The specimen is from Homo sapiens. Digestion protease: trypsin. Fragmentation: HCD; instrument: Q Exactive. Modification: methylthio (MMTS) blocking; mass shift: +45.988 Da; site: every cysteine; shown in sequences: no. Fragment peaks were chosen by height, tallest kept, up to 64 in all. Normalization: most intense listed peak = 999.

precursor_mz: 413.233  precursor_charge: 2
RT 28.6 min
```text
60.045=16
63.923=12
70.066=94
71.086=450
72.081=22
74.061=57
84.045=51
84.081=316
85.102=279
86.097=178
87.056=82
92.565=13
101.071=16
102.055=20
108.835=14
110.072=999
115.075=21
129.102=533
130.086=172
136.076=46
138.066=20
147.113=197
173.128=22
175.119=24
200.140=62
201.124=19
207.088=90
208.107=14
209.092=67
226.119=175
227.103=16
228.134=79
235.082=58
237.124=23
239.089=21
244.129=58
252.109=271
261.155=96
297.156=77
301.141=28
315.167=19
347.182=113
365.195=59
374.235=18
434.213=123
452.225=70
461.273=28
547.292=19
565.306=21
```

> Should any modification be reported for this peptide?
None.

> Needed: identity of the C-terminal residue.
Lysine, i.e. K.

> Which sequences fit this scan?
HNLSLNK
P(correct): 99%

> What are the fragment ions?
imm. S at 60.045, imm. K-17 at 84.081, imm. L/I at 86.097, imm. N at 87.056, imm. H at 110.072, y1-18 at 129.102, y1-17 at 130.086, y1 at 147.113, internal-LS-28 at 173.128, internal-NL-28 at 200.140, internal-LS at 201.124, internal-NL at 228.134, b2-17 at 235.082, y2-17 at 244.129, b2 at 252.109, y2 at 261.155, internal-NLS-18 at 297.156, internal-NLS at 315.167, b3-18 at 347.182, b3 at 365.195, y3 at 374.235, b4-18 at 434.213, b4 at 452.225, y4 at 461.273, b5-18 at 547.292, b5 at 565.306

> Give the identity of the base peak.
Assignment for m/z 110.072: imm. H, i.e. the immonium ion of histidine.

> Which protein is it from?
Forkhead box protein J3 (FOXJ3, Q9UPW0), residues 128 to 134 (shared; other genes: 7).

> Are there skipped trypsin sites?
No missed sites.

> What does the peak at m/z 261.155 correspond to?
m/z 261.155 is due to y2, that is, the last 2 residues (NK), charge 1+.